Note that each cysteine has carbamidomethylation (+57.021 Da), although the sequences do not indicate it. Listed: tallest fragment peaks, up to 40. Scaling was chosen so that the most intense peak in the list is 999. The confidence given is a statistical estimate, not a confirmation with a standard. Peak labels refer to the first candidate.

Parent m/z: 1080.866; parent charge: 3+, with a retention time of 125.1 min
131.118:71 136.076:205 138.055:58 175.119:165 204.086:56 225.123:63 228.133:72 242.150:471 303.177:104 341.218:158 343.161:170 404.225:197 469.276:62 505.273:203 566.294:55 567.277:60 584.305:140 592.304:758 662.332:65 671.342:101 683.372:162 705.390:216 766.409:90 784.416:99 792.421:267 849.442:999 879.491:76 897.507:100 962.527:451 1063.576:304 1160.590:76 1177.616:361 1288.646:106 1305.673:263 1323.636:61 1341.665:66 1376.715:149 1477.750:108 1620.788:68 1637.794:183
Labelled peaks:
175.119,y1 +R
303.177,y2 +Q
404.225,y3 +T
505.273,y4 +T
592.304,y5 +S
705.390,y6 +I
792.421,y7 +S
849.442,y8 +G
962.527,y9 +L
1063.576,y10 +T
1177.616,y11 +N
1305.673,y12 +Q
1376.715,y13 +A
1477.750,y14 +T
1637.794,y15 +C
242.150,b2 +LQ
341.218,b3 +V
469.276,b4 +Q
584.305,b5 +D
683.372,b6 +V
784.416,b7 +T
897.507,b8 +L
1341.665,b13
1160.590,y11-NH3
1288.646,y12-NH3
225.123,b2-NH3
566.294,b5-H2O
567.277,b5-NH3
766.409,b7-H2O
879.491,b8-H2O
1620.788,prec 2+
228.133,int. QV
343.161,int. VQD
136.076,immonium Y
Peptide matches:
- LQVQDVTLGDGNTYVCTAQNTLGSISTTQR, 0.99
Mods: only the fixed ones
Theoretical neutral mass: 3239.5728 Da
Share of listed intensity explained: 94%
Bond coverage: 23 of 29
Protein: Sialoadhesin (Siglec1, Q62230)
Measured neutral mass: 3239.576 Da
Order not shown by the fragments: L1-Q2, G9-T13, Y14-V15

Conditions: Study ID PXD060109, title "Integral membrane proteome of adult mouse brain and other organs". In terms of species, the sample is from Mus musculus. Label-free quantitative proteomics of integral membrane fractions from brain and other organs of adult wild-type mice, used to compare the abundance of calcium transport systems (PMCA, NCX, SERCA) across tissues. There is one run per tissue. The sample: genotype: wild type; material: spleen; extract: integral membrane fraction (carbonate-extracted); time: adult. Proteolysis was carried out with trypsin.